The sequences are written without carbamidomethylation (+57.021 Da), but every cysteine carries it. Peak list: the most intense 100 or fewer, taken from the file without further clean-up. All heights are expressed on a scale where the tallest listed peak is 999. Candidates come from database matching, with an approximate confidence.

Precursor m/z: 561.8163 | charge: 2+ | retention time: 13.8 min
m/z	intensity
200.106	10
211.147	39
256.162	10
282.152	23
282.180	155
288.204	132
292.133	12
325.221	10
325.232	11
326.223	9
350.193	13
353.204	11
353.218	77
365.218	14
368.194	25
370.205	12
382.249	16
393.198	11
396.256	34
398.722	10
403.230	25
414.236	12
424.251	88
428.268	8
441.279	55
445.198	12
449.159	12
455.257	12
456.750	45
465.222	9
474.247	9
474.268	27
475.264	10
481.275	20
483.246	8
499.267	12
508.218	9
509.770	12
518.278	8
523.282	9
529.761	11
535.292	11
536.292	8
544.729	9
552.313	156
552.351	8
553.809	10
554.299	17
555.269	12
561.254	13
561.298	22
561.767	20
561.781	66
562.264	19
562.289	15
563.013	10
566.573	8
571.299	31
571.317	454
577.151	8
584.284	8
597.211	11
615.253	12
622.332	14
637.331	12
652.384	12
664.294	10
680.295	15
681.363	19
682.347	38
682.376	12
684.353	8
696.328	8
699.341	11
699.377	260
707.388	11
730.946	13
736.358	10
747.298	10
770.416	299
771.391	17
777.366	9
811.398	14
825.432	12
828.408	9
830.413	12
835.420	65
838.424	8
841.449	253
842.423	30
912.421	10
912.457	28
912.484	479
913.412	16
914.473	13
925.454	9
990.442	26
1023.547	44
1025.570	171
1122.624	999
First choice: PLAAAQPADLR
Posterior probability: 99%
Other possibilities: none
Modified residues: none
Elemental formula: C49H83N15O15
Theoretical neutral mass: 1121.6193 Da
Precursor error: -1.1 ppm
From protein: Transposase IS3/IS911 family protein (Amuc_0127, B2ULS7)
Taxon: Akkermansia muciniphila
Order not shown by the fragments: L10-R11
Interpreted peaks: 211.147: b2, 282.180: b3, 288.204: y2, 325.221: a4, 350.193: y6 2+, 353.218: b4, 368.194: int AAQP, 403.230: y3, 424.251: b5, 456.750: y9 2+, 474.268: y4, 535.292: b6-NH3, 536.292: b6-NH3 M+1, 552.313: b6, 554.299: y5-NH3, 571.317: y5, 681.363: y6-H2O, 682.347: y6-NH3, 699.377: y6, 770.416: y7, 835.420: b9, 841.449: y8, 912.484: y9, 1025.570: y10, 1122.624: parent

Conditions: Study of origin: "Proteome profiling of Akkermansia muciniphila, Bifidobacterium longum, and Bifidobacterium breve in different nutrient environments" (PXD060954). Organism: Akkermansia muciniphila ATCC BAA-835. Sample conditions: strain: ATCC BAA-835; treatment: monoculture; medium: BHI base medium; material: cell pellet; time: 24 h. Protein cleavage by trypsin. Note that the instrument was timsTOF Pro.